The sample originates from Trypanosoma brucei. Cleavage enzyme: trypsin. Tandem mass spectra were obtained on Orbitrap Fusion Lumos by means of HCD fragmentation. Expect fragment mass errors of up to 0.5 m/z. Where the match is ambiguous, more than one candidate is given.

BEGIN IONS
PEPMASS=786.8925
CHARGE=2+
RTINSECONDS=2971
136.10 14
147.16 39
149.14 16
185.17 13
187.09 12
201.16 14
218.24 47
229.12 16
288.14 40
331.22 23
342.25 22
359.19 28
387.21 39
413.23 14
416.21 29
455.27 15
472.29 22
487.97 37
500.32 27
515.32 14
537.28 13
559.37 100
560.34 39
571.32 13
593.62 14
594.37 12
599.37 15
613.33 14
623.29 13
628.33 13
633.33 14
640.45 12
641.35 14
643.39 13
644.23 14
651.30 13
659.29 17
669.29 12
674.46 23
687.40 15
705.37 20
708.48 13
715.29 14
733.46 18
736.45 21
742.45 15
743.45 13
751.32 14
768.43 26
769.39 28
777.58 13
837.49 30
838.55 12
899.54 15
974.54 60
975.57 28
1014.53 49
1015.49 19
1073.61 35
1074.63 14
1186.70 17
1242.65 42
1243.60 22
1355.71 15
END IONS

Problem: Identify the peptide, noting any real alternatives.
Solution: GDDVLVHYDPMIAK
Match probability: 99%
Other possibilities: none

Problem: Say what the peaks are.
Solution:
| m/z | ion |
|---|---|
| 559.37 | y5 |
| 974.54 | y8 |
| 1014.53 | b9 |
| 218.24 | y2 |
| 1242.65 | b11 |
| 288.14 | b3 |
| 147.16 | y1 |
| 560.34 | y5+i |
| 387.21 | b4 |
| 487.97 | y8²⁺ |
| 1073.61 | y9 |
| 837.49 | y7 |
| 359.19 | a4 |
| 975.57 | y8+i |
| 500.32 | b5 |
| 331.22 | y3 |
| 674.46 | y6 |
| 1243.60 | b11+i |
| 472.29 | a5 |
| 736.45 | b7 |
| 1015.49 | b9+i |
| 1186.70 | y10 |
| 1355.71 | b12 |
| 899.54 | b8 |
| 599.37 | b6 |
| 1074.63 | y9+i |
| 201.16 | y2-NH3 |
| 136.10 | imm Y |
| 571.32 | a6 |
| 643.39 | y11²⁺ |
| 708.48 | a7 |
| 537.28 | y9²⁺ |
| 838.55 | y7+i |

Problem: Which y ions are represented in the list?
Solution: y1, y2, y3, y5, y6, y7, y8, y9, y10 and y11.

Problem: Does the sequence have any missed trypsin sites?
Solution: None present.